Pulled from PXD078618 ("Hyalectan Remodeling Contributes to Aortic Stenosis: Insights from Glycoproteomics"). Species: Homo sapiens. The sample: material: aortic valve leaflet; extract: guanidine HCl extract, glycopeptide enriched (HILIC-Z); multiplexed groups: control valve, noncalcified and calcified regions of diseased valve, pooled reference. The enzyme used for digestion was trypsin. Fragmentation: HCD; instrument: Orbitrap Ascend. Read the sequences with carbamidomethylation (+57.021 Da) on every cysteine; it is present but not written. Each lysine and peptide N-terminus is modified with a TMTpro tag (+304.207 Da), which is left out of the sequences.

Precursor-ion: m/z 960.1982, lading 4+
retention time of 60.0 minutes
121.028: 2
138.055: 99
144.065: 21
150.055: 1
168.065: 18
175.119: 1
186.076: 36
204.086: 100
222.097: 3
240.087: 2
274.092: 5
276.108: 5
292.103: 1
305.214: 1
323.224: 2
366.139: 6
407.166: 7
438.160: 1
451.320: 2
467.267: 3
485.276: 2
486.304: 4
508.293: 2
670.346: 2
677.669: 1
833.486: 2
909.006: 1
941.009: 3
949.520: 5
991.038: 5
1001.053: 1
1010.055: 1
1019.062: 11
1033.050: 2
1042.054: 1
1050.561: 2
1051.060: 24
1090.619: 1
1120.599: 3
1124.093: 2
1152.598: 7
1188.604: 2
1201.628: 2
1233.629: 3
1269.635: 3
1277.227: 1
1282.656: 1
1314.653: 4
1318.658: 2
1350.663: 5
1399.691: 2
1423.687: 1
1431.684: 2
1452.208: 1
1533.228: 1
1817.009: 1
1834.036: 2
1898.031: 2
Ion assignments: 204.086 (HexNAc), 138.055 (HexNAc fragment), 186.076 (HexNAc-H2O), 1051.060 (Y1²⁺), 144.065 (HexNAc fragment), 168.065 (HexNAc-2H2O), 1152.598 (b8), 366.139 (HexHexNAc), 274.092 (NeuAc-H2O), 949.520 (Y0²⁺), 486.304 (y4), 1314.653 (Y4²⁺), 1233.629 (Y3²⁺), 1124.093 (Y1+Fuc²⁺), 508.293 (y9-H2O²⁺), 833.486 (y7), 1898.031 (Y0), 175.119 (y1), 292.103 (NeuAc), 305.214 (intact tag), 1090.619 (y10)
Assignment: M[+15.9949]IEN[+1938.7087]GSLSFLPTLR isolated at M+1
Match probability: 0.90
Lower-ranked matches: none in contention
Modifications: oxidation on M1 and an N-glycan of composition HexNAc5Hex3Fuc1NeuAc1 on N4 | Formula: C153[13C]7H263N25[15N]2O77S | Calculated monoisotopic mass: 3835.7390 Da | From protein: Biglycan (BGN, P21810) | Location: 267-280 | Organism: Homo sapiens